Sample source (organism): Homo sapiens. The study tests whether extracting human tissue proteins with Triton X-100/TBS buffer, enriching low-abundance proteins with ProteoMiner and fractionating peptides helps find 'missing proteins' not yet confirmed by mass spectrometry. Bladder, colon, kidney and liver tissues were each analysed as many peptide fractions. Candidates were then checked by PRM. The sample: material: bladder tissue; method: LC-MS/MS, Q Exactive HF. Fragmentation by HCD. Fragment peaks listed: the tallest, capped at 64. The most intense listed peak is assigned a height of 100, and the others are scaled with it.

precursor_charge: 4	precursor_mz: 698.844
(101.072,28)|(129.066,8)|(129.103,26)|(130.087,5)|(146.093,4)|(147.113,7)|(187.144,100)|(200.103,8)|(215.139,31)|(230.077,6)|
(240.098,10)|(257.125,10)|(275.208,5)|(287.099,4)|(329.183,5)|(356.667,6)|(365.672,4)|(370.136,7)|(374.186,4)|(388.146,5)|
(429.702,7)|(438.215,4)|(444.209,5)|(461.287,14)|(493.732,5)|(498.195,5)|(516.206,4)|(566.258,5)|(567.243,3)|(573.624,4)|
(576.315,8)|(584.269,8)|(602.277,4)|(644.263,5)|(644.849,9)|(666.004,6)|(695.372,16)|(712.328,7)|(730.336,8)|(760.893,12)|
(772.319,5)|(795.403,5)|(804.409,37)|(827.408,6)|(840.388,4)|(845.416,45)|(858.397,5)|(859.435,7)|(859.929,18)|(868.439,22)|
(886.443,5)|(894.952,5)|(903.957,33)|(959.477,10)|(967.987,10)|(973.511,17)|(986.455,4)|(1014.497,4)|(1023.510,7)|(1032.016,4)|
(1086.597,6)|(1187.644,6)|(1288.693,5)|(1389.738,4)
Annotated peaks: 101.072 imm(Q); 129.103 y1-H2O; 130.087 y1-NH3; 147.113 y1; 187.144 a2; 200.103 int. QA; 215.139 b2; 230.077 int. NN[Deamidated]; 257.125 int. QQ; 275.208 y2; 287.099 int. NN[Deamidated]G; 329.183 b3; 388.146 int. NN[Deamidated]GT; 444.209 b4; 461.287 y3; 576.315 y4; 584.269 b6-H2O; 602.277 b6; 644.849 y11²⁺; 695.372 y12²⁺; 712.328 b7-H2O; 730.336 b7; 760.893 y13²⁺; 795.403 y14-H2O²⁺; 804.409 y14²⁺; 827.408 y7-H2O; 840.388 b8-H2O; 845.416 y7; 858.397 b8; 859.435 y15-H2O²⁺; 859.929 y15-NH3²⁺; 868.439 y15²⁺; 894.952 y16-H2O²⁺; 903.957 y16²⁺; 959.477 y17-NH3²⁺; 967.987 y17²⁺; 973.511 y8; 986.455 b9; 1014.497 b19-NH3²⁺; 1023.510 y18-NH3²⁺; 1032.016 y18²⁺; 1086.597 y9; 1187.644 y10; 1288.693 y11; 1389.738 y12
Call: TINN[Deamidated]GTQQQAQSMTTTIKPGDDWKK [very strong]
Modifications: deamidation on N4 | Calculated mass: 2791.3447 Da | Cleavages seen: 20 of 24 | Measured neutral mass: 2791.347 Da | Residues the ladder does not order: T1-I2, G5-T6, P19-D21